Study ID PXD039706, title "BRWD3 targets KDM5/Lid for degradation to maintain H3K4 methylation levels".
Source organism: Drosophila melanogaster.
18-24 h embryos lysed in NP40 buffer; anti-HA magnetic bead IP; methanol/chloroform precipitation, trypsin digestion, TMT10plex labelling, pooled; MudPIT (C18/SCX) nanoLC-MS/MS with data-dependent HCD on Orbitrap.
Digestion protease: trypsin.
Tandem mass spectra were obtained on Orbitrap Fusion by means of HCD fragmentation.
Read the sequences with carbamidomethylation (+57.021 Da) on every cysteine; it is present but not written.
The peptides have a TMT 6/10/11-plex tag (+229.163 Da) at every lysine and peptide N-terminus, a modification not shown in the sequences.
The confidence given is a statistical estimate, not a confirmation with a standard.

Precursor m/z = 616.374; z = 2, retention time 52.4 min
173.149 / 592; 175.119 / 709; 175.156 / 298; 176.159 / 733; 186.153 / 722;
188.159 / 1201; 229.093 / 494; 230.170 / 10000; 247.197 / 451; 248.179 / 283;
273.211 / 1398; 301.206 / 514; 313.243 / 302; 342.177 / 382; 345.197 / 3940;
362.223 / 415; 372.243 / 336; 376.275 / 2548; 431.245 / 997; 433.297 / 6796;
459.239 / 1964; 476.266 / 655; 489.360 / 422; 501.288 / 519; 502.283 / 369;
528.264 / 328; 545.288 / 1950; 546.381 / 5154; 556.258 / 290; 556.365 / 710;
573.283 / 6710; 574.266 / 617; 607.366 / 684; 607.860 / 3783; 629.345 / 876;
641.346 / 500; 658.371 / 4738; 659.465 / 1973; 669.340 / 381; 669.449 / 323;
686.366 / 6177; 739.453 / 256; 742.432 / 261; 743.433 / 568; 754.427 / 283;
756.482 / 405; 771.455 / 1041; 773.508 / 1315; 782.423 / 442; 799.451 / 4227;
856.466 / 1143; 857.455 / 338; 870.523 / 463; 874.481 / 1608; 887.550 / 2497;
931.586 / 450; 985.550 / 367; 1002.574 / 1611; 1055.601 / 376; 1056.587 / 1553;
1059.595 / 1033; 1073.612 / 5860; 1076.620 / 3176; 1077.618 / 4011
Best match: DNNLLGK
Match probability: 0.99
PTMs: only the fixed ones | Chemical formula: C48[13C]8H96N12[15N]2O16 | Calculated monoisotopic mass: 1230.7338 Da | Share of listed intensity explained: 67% | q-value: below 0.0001 | Protein match: Heat shock 70 kDa protein cognate 4 (Hsc70-4, P11147) | Residues: 452-458 | Stretches of unproven order: none
Peaks accounted for: int NN at 229.093, intact tag at 230.170, int NNL at 342.177, b1 at 345.197, y1 at 376.275, a2 at 431.245, y2 at 433.297, b2 at 459.239, a3 at 545.288, y3 at 546.381, b3-17 at 556.258, b3 at 573.283, prec-18(2+) at 607.366, prec-17(2+) at 607.860, a4 at 658.371, y4 at 659.465, b4-17 at 669.340, b4 at 686.366, y5-17 at 756.482, a5 at 771.455, y5 at 773.508, b5-17 at 782.423, b5 at 799.451, b6 at 856.466, y6-17 at 870.523, y6 at 887.550